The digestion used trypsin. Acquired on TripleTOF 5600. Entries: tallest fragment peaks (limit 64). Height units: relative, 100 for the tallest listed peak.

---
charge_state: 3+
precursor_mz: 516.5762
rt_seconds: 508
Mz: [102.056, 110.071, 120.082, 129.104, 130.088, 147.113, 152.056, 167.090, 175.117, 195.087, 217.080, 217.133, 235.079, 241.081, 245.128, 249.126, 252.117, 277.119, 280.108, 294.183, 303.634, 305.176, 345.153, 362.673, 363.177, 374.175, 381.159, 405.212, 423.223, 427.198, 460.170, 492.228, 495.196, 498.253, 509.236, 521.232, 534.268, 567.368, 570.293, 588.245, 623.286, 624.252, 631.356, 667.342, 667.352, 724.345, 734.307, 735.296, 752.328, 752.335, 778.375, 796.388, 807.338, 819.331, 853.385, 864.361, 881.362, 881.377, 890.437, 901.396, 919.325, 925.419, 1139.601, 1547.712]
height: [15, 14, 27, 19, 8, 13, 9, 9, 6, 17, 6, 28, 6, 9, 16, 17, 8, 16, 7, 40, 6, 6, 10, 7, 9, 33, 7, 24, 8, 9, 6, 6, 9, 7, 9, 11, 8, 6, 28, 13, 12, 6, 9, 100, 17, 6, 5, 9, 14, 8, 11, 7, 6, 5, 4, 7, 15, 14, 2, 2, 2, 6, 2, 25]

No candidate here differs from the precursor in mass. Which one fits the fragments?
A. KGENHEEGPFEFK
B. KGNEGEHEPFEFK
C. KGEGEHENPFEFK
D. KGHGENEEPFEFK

D fits best. b and y ions matched to peaks: 6 for A, 8 for B, 6 for C and 10 for D.

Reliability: high
Peak assignments: 147.113 y1+ | 294.183 y2+ | 423.223 y3+ | 570.293 y4+ | 667.342 y5+ | 796.388 y6+ | 925.419 y7+ | 623.286 b6+ | 752.335 b7+ | 881.377 b8+ | 129.104 y1-H2O+ | 130.088 y1-NH3+ | 405.212 y3-H2O+ | 778.375 y6-H2O+ | 305.176 b3-H2O+ | 363.177 b4-NH3+ | 492.228 b5-NH3+ | 303.634 b6-NH3++ | 734.307 b7-H2O+ | 735.296 b7-NH3+ | 864.361 b8-NH3+ | 853.385 a8+ | 1547.712 precursor+ | 195.087 internal GH | 217.133 internal PF-CO | 245.128 internal PF | 249.126 internal FE-CO | 277.119 internal FE | 102.056 imm. E | 110.071 imm. H | 120.082 imm. F